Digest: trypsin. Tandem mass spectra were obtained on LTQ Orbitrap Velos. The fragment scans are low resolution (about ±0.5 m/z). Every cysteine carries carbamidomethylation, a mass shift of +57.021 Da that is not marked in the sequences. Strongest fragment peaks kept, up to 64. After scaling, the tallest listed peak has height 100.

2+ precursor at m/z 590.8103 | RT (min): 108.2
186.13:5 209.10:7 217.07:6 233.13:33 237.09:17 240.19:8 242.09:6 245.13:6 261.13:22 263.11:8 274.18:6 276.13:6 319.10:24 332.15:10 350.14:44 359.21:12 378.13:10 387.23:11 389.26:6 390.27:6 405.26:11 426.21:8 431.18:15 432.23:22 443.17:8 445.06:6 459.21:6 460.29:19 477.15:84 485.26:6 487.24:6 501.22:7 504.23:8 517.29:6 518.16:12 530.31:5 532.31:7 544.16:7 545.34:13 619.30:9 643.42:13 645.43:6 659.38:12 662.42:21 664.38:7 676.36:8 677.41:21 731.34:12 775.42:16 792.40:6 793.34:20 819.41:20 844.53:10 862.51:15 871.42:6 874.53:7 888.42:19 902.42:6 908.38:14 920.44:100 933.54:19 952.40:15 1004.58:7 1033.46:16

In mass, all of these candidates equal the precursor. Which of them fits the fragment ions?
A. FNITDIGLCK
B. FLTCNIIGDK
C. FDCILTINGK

B
The matched b and y ions number 5 for A, 11 for B and 6 for C.

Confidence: 99%
Peaks accounted for: y3+ (319.10) | y4+ (432.23) | y5+ (545.34) | y6+ (659.38) | y7+ (819.41) | y8+ (920.44) | y9+ (1033.46) | y9++ (517.29) | b2+ (261.13) | b7+ (862.51) | y2-NH3+ (245.13) | b4-H2O+ (504.23) | b5-NH3+ (619.30) | b6-H2O+ (731.34) | b7-H2O+ (844.53) | a2+ (233.13)